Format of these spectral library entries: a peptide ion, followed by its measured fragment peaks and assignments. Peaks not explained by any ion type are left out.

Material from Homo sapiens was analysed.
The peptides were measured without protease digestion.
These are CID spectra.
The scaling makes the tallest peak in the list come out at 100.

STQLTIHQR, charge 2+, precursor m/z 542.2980
-----
895.527 = 44 (y7)
767.445 = 51 (y6)
654.370 = 82 (y5)
553.322 = 62 (y4)
533.292 = 100 (prec-H2O^2+)
448.253 = 37 (y7^2+)
440.245 = 63 (y3)
303.176 = 31 (y2)
-----
Estimated probability: 0.99

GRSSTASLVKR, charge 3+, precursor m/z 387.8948
-----
760.392 = 11 (b8)
647.311 = 27 (b7)
629.301 = 13 (b7-H2O)
602.398 = 34 (y5)
584.386 = 6 (y5-H2O)
560.280 = 32 (b6)
515.368 = 30 (y4)
489.241 = 23 (b5)
474.780 = 9 (y9^2+)
471.233 = 5 (b5-H2O)
402.282 = 100 (y3)
381.892 = 92 (prec-H2O^3+)
379.229 = 3 (y7-NH3^2+)
371.698 = 10 (b8-H2O^2+)
337.221 = 18 (y6^2+)
324.160 = 6 (b7^2+)
315.155 = 12 (b7-H2O^2+)
303.214 = 52 (y2)
301.703 = 56 (y5^2+)
301.162 = 7 (b3)
292.699 = 7 (y5-H2O^2+)
271.639 = 10 (b6-H2O^2+)
258.187 = 25 (y4^2+)
201.644 = 12 (y3^2+)
175.119 = 15 (y1)
-----
Estimated probability: 0.99

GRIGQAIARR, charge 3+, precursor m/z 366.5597
-----
583.332 = 42 (b6)
569.353 = 7 (y5-NH3)
566.310 = 6 (b6-NH3)
555.338 = 6 (a6)
515.343 = 6 (y4)
512.294 = 18 (b5)
498.317 = 15 (y4-NH3)
462.280 = 39 (b9^2+)
442.775 = 100 (y8^2+)
434.260 = 13 (y8-NH3^2+)
402.257 = 35 (y3)
386.234 = 66 (y7^2+)
385.231 = 49 (y3-NH3)
360.886 = 37 (prec-NH3^3+)
360.560 = 7 (prec-H2O^3+)
357.725 = 6 (y6^2+)
347.554 = 6 (y9^3+)
314.194 = 5 (y2-NH3)
293.693 = 13 (y5^2+)
292.170 = 6 (b6^2+)
283.656 = 14 (b6-NH3^2+)
258.175 = 11 (y4^2+)
249.661 = 9 (y4-NH3^2+)
214.130 = 8 (b2)
201.634 = 6 (y3^2+)
197.103 = 17 (b2-NH3)
175.119 = 38 (y1)
-----
Estimated probability: 0.99